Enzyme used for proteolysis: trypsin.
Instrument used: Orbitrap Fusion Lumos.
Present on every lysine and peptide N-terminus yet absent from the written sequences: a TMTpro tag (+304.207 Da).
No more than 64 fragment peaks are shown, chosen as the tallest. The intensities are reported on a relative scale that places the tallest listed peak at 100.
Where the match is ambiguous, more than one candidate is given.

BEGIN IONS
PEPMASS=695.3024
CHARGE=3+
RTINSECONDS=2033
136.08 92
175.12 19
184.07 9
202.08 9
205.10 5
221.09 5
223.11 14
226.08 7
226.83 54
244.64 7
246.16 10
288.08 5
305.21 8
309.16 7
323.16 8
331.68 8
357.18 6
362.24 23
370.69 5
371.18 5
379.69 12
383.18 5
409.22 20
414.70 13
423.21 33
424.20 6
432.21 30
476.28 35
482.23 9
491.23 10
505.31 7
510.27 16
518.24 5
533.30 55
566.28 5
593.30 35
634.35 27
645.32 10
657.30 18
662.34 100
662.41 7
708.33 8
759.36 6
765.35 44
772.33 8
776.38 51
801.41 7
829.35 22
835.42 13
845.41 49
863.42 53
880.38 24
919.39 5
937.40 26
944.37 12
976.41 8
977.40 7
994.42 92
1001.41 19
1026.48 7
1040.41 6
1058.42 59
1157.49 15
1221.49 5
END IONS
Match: GNGENSYGGN(deam)GDM(ox)TYAR
Reliability: 99%
Formula: C78[13C]7H127N23[15N]2O34S
Error: -1.0 ppm
Explained intensity: 78%
Labelled peaks:
136.08  imm(Y)
175.12  y1
184.07  internal NS-H2O
202.08  internal NS
221.09  internal YG
246.16  y2
288.08  internal N(deam)GD
305.21  intact tag
362.24  b1
409.22  y3
476.28  b2
505.31  a3
510.27  y4
533.30  b3
593.30  y5-CH4SO
634.35  a4
645.32  b4-NH3
657.30  y5
662.34  b4
708.33  y6-CH4SO
759.36  b5-NH3
765.35  y7-CH4SO
772.33  y6
776.38  b5
829.35  y7
835.42  a6
845.41  b6-H2O
863.42  b6
880.38  y8-CH4SO
937.40  y9-CH4SO
944.37  y8
994.42  y10-CH4SO
1001.41  y9
1026.48  b7
1040.41  y10-H2O
1058.42  y10
1157.49  y11-CH4SO
1221.49  y11